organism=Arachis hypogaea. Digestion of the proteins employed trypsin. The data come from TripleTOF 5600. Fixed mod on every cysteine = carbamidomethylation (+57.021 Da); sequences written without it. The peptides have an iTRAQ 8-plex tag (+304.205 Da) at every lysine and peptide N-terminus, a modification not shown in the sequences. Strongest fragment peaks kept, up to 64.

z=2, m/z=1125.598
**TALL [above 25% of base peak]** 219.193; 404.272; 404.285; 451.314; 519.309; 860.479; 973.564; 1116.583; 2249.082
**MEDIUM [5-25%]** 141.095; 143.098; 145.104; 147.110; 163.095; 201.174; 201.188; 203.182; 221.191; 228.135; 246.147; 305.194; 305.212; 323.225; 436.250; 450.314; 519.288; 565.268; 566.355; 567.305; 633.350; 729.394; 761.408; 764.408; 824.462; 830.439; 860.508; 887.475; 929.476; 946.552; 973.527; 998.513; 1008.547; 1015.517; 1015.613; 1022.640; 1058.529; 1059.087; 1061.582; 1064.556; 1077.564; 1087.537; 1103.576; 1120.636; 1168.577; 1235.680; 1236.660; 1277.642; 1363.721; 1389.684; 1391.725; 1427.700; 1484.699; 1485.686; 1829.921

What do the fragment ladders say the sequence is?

Charge 2+ and m/z 1125.598 put the neutral mass of the precursor at 2249.181 Da.

y series, read from the C-terminus, beginning at water plus a proton (19.018):
y1 451.314: +432.296 = K(+304.21)
y2 566.355: +115.041 = D
y 887.475: +321.120 = a gap that this step does not resolve
y 1015.517: +128.042 = Q
Intact peptide (MH+) less the final y ion: 1234.67 = a gap that this step does not resolve

b series (read from the N-terminus; start 1.007, a proton):
b1 404.285: +403.278 = V with the terminal +304.21
b2 519.309: +115.024 = maybe D
b3 633.350: +114.041 = N
b4 761.408: +128.058 = Q
b5 860.479: +99.071 = V
b6 973.564: +113.085 = L/I
b7 1120.636: +147.072 = F
b8 1235.680: +115.044 = D
b9 1363.721: +128.041 = Q

These singly charged ions give only part of the sequence: V{115.024}NQVLFDQ{321.120}DK. L = Leu or Ile.

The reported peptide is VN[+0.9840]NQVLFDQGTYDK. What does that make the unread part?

N[+0.9840] accounts for the 115.024 gap (calc. 115.027).
GTY accounts for the 321.120 gap (calc. 321.132).
The whole peptide comes to 2249.179 Da, against 2249.181 measured.

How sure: 0.98
Fragment assignments:
y1 451.314
y2 566.355
y3 729.394
y5 887.475
y6 1015.517
y8 1277.642
b1 404.285
b2 519.309
b3 633.350
b4 761.408
b5 860.479
b6 973.564
b7 1120.636
b8 1235.680
b9 1363.721
y6-17 998.513
y13-17 1829.921
p-18^2 1116.583
int(QV) 228.135
tag ion 305.212